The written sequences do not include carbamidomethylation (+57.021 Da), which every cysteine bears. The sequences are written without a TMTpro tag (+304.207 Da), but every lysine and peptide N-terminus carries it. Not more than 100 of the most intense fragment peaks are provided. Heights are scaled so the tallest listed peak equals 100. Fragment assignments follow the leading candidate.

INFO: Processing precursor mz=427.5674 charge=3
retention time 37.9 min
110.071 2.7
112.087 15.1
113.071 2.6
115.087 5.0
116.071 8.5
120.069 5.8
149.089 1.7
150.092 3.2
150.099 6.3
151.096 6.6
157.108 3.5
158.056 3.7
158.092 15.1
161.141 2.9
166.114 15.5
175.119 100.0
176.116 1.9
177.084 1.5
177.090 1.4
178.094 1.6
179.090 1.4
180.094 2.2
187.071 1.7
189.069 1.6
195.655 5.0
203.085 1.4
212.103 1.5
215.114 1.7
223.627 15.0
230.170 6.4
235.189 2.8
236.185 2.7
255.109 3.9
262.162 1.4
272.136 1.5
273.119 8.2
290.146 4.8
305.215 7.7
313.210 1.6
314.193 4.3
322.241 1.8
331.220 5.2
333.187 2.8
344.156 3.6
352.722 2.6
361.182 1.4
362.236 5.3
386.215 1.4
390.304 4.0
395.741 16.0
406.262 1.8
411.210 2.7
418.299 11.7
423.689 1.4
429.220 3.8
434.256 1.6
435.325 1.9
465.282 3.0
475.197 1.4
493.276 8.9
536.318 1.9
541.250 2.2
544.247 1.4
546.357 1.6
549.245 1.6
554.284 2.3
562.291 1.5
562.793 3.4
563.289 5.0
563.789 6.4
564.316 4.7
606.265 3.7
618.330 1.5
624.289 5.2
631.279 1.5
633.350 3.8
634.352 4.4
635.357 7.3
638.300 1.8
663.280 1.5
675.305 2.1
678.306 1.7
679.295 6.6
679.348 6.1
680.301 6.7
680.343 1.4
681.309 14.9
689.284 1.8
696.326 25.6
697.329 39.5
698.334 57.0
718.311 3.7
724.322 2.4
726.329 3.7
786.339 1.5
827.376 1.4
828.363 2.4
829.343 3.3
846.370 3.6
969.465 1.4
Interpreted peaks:
175.119 y1
166.114 y2++
112.087 immonium R-NH3
158.092 y1-NH3
223.627 y3++
418.299 b1
305.215 whole tag
331.220 y2
314.193 y2-NH3
390.304 a1
429.220 y3-NH3
718.311 y6-NH3
846.370 y7-NH3
157.108 y1-H2O
215.114 y3-NH3++
546.357 b2
313.210 y2-H2O
272.136 y4-H2O++
631.279 y5-NH3
423.689 y7-NH3++
544.247 y4-NH3
Best hit: IQSSDDRR
Posterior probability: 90%
Error: -0.1 ppm | Intensity explained: 36% | Backbone bonds with an ion: 5 of 7 | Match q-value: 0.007 | Source protein: Striated muscle preferentially expressed protein kinase (SPEG, Q15772) | Taxon: Homo sapiens | Stretches of unproven order: S3-D5

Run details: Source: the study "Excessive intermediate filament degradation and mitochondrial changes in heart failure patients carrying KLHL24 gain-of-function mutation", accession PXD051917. Taxon: Homo sapiens. Proteolytic enzyme: trypsin. Spectra were acquired by HCD fragmentation; the instrument was Orbitrap Exploris 480.